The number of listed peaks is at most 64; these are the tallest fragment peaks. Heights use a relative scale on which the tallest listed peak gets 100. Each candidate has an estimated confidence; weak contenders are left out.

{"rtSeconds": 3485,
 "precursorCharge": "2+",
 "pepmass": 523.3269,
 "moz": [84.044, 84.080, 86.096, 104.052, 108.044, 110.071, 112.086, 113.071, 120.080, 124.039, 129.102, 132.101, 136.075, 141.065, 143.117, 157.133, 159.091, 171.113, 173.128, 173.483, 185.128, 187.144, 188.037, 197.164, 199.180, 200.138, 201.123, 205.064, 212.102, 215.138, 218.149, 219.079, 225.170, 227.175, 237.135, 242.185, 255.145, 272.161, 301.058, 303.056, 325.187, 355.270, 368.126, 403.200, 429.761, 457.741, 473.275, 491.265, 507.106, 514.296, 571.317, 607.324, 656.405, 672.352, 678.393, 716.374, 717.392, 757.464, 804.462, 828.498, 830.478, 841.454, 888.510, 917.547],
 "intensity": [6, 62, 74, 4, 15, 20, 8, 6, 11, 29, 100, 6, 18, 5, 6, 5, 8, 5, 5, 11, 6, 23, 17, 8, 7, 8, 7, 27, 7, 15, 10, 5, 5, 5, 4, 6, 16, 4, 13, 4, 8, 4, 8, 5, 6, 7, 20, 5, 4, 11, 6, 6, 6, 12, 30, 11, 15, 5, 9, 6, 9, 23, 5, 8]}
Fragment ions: 218.149 [y(2) +KA]; 804.462 [y(8)]; 917.547 [y(9) +L]; 242.185 [b(2) +KL]; 355.270 [b(3) +L]; 757.464 [b(7)]; 828.498 [b(8) +A]; 200.138 [y(2)-H2O]; 201.123 [y(2)-NH3]; 272.161 [y(3)-NH3]; 84.080 [imm K-NH3]; 86.096 [imm L/I]; 104.052 [imm M]
Call: KLLASMLAKA
Confidence: 99%
Formula: C47H88N12O12S
Explained intensity: 25%
Protein match: Phosphoribosyl pyrophosphate synthase-associated protein 1 (PRPSAP1, Q14558)
Taxon: Homo sapiens
Residues whose order the peaks leave open: A4-L7, K9-A10

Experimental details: Sample species: Homo sapiens. Conditions of this sample: run type: fraction series; strain: SK-N-MC expressing HLA-A*02:01; material: cells; health: Ewing sarcoma; treatment: interferon gamma; dose: 100 IU/mL; time: 24 h; extract: HLA class I peptides (bb7.2 immunoprecipitation); fraction: 3. Was there a digestion step? No, the peptides were measured without protease treatment. The spectra come from Orbitrap Fusion, and fragmentation was by HCD.